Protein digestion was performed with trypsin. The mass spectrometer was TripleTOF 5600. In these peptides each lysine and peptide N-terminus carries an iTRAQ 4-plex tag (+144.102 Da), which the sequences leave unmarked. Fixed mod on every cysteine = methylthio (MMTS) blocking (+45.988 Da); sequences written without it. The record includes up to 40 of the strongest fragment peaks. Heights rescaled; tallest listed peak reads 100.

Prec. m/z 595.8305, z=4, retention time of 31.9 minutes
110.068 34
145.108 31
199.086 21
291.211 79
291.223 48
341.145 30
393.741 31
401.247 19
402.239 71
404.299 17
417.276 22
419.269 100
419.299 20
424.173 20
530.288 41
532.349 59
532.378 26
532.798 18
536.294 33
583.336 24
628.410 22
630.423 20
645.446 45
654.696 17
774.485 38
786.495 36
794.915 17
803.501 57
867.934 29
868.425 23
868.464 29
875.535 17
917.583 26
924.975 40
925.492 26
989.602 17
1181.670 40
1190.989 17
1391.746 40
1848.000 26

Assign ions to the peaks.
| m/z | ion |
|---|---|
| 145.108 | whole tag |
| 291.211 | y1 |
| 341.145 | int PEN |
| 393.741 | b5-H2O++ |
| 402.239 | y2-NH3 |
| 419.269 | y2 |
| 532.349 | y3 |
| 532.798 | b7++ |
| 583.336 | b8++ |
| 628.410 | y4-NH3 |
| 630.423 | b3 |
| 645.446 | y4 |
| 774.485 | y5 |
| 794.915 | b12-H2O++ |
| 875.535 | y6 |
| 917.583 | b6 |
| 924.975 | b14++ |
| 1391.746 | b10 |

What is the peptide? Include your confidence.
KVNSSIM(+15.99)TPENTELIQK - confident, 99%

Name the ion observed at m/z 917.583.
At m/z 917.583 the ion is b6, which denotes the first 6 residues (KVNSSI), charge 1+.

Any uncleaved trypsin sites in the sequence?
The peptide has 1, after K1.

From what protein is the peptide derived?
Protein TRIGALACTOSYLDIACYLGLYCEROL 2, chloroplastic (TGD2, Q9LTR2), residues 322 to 338.